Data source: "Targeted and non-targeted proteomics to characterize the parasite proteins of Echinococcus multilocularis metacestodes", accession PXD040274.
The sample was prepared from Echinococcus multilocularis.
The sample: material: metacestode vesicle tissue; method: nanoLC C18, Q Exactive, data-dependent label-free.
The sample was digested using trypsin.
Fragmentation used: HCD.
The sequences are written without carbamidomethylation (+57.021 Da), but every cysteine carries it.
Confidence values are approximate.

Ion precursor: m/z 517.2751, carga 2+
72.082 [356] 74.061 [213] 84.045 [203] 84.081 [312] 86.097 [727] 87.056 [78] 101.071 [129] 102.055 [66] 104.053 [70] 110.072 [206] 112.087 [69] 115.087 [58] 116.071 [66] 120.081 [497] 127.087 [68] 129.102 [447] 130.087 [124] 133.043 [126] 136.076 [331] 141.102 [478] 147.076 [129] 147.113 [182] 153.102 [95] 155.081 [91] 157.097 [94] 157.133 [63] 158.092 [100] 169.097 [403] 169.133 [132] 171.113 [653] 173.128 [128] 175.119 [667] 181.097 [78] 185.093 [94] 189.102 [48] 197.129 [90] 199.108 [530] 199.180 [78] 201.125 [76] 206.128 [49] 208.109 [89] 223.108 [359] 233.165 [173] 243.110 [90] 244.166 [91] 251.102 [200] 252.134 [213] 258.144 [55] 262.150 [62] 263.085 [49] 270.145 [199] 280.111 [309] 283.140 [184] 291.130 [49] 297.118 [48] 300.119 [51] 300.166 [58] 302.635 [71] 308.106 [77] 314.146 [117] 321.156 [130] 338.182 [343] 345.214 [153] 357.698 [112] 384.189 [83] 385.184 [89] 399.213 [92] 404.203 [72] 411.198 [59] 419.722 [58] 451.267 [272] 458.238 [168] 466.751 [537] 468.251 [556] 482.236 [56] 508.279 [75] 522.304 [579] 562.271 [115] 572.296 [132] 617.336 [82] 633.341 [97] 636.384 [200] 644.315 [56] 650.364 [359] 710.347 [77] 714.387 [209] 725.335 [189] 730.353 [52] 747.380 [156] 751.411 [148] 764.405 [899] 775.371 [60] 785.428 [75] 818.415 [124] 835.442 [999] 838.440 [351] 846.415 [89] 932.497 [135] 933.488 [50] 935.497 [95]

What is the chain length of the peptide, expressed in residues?
Peptide length = 9 residues.

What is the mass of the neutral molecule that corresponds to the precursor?
It comes to 1032.536 Da, via (m/z − 1.00728) × 2.

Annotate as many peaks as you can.
74.061 [a1], 84.045 [Imm-Q-NH3], 86.097 [Imm-L/I], 87.056 [Imm-N], 101.071 [Imm-Q], 112.087 [Imm-R-NH3], 136.076 [Imm-Y], 141.102 [internal PA-CO], 158.092 [y1-NH3], 169.097 [internal PA], 171.113 [a2], 175.119 [y1], 181.097 [b2-H2O], 199.108 [b2], 243.110 [internal NQ], 252.134 [b3-H2O], 270.145 [b3], 283.140 [internal PAN], 314.146 [internal ANQ], 321.156 [y2-NH3], 338.182 [y2], 384.189 [b4], 385.184 [internal ANQA], 411.198 [internal PANQ], 451.267 [y3], 458.238 [y8-NH3^2], 466.751 [y8^2], 482.236 [internal PANQA], 522.304 [y4], 633.341 [y5-NH3], 650.364 [y5], 747.380 [y6-NH3], 764.405 [y6], 818.415 [y7-NH3], 835.442 [y7], 932.497 [y8]

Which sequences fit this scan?
TPANQAIYR
How sure: firm
Probably co-isolated: VPSDGYLRK, 2+, precursor 517.79. Ions: 147.113 [y1], 197.129 [b2], 636.384 [y5], 751.411 [y6], 838.440 [y7], 935.497 [y8]